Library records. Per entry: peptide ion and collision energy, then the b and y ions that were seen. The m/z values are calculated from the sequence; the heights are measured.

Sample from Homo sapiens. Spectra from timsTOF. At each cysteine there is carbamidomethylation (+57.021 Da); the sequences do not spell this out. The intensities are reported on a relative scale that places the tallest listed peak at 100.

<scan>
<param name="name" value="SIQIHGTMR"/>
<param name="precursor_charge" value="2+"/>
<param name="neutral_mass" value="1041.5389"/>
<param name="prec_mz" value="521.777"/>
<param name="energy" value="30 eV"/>
<peak_mz>201.123 306.159 329.182 407.207 442.266 464.229 579.325 601.287 636.346 714.372 737.394 842.430</peak_mz>
<rel_int>8 12 16 15 11 61 7 100 14 42 7 46</rel_int>
<ann>"b2+" "y2+" "b3+" "y3+" "b4+" "y4+" "b5+" "y5+" "b6+" "y6+" "b7+" "y7+"</ann>
</scan>

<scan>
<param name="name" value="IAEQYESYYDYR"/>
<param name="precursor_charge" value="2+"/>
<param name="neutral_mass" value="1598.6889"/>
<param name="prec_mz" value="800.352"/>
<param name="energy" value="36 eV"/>
<peak_mz>314.171 338.182 442.230 453.209 605.293 616.273 734.336 779.336 821.368 866.368 984.431 995.411 1147.494 1158.474 1262.521 1286.532 1415.575 1425.584 1486.612</peak_mz>
<rel_int>37 49 22 35 18 100 38 37 36 33 22 46 16 32 11 16 20 10 13</rel_int>
<ann>"b3+" "y2+" "b4+" "y3+" "b5+" "y4+" "b6+" "y5+" "b7+" "y6+" "b8+" "y7+" "b9+" "y8+" "b10+" "y9+" "y10+" "b11+" "y11+"</ann>
</scan>

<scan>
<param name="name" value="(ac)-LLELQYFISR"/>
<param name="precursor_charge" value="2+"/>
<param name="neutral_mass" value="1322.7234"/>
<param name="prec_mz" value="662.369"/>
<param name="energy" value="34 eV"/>
<peak_mz>269.186 375.235 398.229 522.303 639.371 685.367 813.425 926.509 1055.552 1062.587 1168.636</peak_mz>
<rel_int>46 54 62 48 39 27 100 36 20 25 49</rel_int>
<ann>"b2+" "y3+" "b3+" "y4+" "b5+" "y5+" "y6+" "y7+" "y8+" "b8+" "y9+"</ann>
</scan>

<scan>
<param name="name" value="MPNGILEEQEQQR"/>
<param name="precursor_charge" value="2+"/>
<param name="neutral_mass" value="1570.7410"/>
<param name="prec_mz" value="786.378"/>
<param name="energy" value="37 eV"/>
<peak_mz>229.101 303.178 343.143 400.165 431.236 513.249 560.279 626.333 688.337 755.376 817.380 946.422 1012.477 1059.506 1172.591 1229.612</peak_mz>
<rel_int>36 32 41 42 44 100 24 51 42 57 26 22 16 61 47 37</rel_int>
<ann>"b2+" "y2+" "b3+" "b4+" "y3+" "b5+" "y4+" "b6+" "y5+" "b7+" "y6+" "y7+" "b9+" "y8+" "y9+" "y10+"</ann>
</scan>

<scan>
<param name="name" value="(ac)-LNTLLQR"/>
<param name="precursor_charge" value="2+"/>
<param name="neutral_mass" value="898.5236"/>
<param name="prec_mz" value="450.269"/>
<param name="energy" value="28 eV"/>
<peak_mz>270.145 303.178 371.193 416.262 484.277 529.346 630.393 744.436</peak_mz>
<rel_int>32 71 28 60 8 100 81 94</rel_int>
<ann>"b2+" "y2+" "b3+" "y3+" "b4+" "y4+" "y5+" "y6+"</ann>
</scan>

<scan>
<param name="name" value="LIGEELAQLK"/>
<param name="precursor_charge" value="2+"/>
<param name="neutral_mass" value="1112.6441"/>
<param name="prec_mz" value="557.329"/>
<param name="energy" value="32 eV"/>
<peak_mz>227.175 284.197 388.255 459.293 542.282 572.377 655.366 701.419 726.403 830.462 854.462 887.483 1000.567</peak_mz>
<rel_int>21 47 30 29 21 39 18 35 31 37 16 100 20</rel_int>
<ann>"b2+" "b3+" "y3+" "y4+" "b5+" "y5+" "b6+" "y6+" "b7+" "y7+" "b8+" "y8+" "y9+"</ann>
</scan>

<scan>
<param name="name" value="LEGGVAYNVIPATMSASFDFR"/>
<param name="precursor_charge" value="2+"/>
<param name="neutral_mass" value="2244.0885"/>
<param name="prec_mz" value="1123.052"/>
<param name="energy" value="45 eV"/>
<peak_mz>322.187 357.177 456.245 527.282 671.315 690.346 804.389 829.384 903.457 960.424 1016.541 1061.472 1132.509 1229.562 1342.646 1416.719 1441.714</peak_mz>
<rel_int>81 35 26 92 29 100 60 57 44 51 46 28 22 74 44 72 31</rel_int>
<ann>"y2+" "b4+" "b5+" "b6+" "y5+" "b7+" "b8+" "y7+" "b9+" "y8+" "b10+" "y9+" "y10+" "y11+" "y12+" "b14+" "y13+"</ann>
</scan>

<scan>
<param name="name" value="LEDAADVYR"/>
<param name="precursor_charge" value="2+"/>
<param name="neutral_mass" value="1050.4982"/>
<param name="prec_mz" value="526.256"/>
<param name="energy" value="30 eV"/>
<peak_mz>243.134 338.182 358.161 437.251 500.235 552.278 615.262 623.315 694.352 809.379 877.394 938.421</peak_mz>
<rel_int>31 16 20 23 7 13 16 37 25 100 11 10</rel_int>
<ann>"b2+" "y2+" "b3+" "y3+" "b5+" "y4+" "b6+" "y5+" "y6+" "y7+" "b8+" "y8+"</ann>
</scan>